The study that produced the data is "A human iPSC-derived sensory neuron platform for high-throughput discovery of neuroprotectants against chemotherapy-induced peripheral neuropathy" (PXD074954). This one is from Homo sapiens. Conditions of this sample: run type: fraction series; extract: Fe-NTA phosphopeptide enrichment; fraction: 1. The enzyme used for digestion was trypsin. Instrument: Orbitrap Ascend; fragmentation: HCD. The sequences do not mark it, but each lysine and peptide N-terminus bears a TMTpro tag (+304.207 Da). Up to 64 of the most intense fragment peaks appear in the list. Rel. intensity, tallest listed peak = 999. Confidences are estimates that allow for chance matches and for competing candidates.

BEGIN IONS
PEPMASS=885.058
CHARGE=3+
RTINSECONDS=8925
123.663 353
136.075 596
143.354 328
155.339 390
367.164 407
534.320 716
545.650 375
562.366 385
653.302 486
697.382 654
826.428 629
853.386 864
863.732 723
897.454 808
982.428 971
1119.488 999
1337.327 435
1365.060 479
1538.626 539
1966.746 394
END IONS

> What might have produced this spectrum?
TQYEAM(+15.99)ASSNMHEAEEWYR (prob. 90%); alternatively TQYEAMASSNM(+15.99)HEAEEWYR (prob. 5%)

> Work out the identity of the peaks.
imm. Y (136.075), b2 (534.320), y4 (653.302), b3 (697.382), b4 (826.428), y6 (853.386), b5 (897.454), y7 (982.428), y8 (1119.488), y12 (1538.626)

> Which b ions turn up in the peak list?
b2, b3, b4 and b5.

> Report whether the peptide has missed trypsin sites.
No.

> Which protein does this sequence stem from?
Glial fibrillary acidic protein (GFAP, P14136), residues 240 to 258.